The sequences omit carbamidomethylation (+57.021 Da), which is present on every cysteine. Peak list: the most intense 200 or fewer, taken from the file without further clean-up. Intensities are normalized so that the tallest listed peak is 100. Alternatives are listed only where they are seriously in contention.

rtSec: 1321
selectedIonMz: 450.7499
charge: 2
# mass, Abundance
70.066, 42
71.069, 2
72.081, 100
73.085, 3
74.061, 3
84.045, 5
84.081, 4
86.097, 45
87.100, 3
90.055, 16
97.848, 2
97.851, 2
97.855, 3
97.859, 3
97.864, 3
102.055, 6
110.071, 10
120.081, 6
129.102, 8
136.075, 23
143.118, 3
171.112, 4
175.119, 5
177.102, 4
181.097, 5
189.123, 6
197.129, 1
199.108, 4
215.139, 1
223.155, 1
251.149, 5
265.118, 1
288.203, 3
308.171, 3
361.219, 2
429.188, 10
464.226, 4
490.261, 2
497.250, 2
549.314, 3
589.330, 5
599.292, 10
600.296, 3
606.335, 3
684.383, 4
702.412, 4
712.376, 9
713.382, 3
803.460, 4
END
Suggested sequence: YQHIGLVA [highly likely, 90%]
Modified residues: none
Formula: C42H65N11O11
Monoisotopic mass: 899.4865 Da
Precursor mass error: -1.4 ppm
Explained intensity: 65%
From protein: Integrin alpha-M (ITGAM, P11215)
Location: 426-433
Observed mass: 899.485 Da
Peptide ends: one end was not made by the enzyme
Order not fixed by the main ion series: Y1-H3, I4-G5
Fragment annotation: [(72.081, "imm V"), (73.085, "imm V isotope"), (84.045, "imm Q-NH3"), (86.097, "imm L/I"), (87.100, "imm L/I isotope"), (90.055, "y1"), (110.071, "imm H"), (136.075, "imm Y"), (171.112, "y2-H2O"), (189.123, "y2"), (223.155, "internal-HI-CO"), (251.149, "internal-HI"), (308.171, "internal-HIG"), (429.188, "b3"), (599.292, "b5"), (600.296, "b5 isotope"), (684.383, "a6"), (712.376, "b6"), (713.382, "b6 isotope")]

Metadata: Organism of origin: Homo sapiens. Sample details: material: neutrophil extracellular trap proteins (nuclease-released); treatment: PMA (phorbol 12-myristate 13-acetate); dose: 50 nM; time: 4 h stimulation; medium: RPMI 1640 with 2% human AB serum. Enzyme: trypsin. Analysis was carried out on Q Exactive.